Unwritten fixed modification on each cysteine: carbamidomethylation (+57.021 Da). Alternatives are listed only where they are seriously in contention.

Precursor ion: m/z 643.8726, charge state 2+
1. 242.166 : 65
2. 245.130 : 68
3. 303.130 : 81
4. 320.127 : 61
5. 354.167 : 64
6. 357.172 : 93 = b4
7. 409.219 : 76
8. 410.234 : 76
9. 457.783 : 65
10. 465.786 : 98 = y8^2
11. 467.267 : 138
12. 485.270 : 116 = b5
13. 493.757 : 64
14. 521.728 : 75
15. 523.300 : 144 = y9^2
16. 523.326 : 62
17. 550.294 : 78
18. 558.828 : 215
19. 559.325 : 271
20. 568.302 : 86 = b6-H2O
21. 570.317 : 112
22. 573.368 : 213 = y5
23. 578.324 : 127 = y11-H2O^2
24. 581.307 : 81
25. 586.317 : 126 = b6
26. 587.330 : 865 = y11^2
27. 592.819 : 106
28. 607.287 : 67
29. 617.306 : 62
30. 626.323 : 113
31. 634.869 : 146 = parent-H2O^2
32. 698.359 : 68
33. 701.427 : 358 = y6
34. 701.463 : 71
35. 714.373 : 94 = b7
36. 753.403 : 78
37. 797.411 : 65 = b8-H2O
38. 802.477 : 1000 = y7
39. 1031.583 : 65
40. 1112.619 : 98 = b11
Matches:
1. IGADKTQTVVVR: almost certain
PTMs: none; Error: -3.7 ppm; Matched intensity: 61%; Bond coverage: 7 of 11

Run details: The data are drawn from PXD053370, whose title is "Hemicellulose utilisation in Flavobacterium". The sample was obtained from Flavobacterium sp. F52. The sample: strain: DSM2064 (UW101); material: whole cells; medium: minimal A medium with xyloglucan. The digest was prepared with trypsin. Instrument of acquisition: Orbitrap Fusion.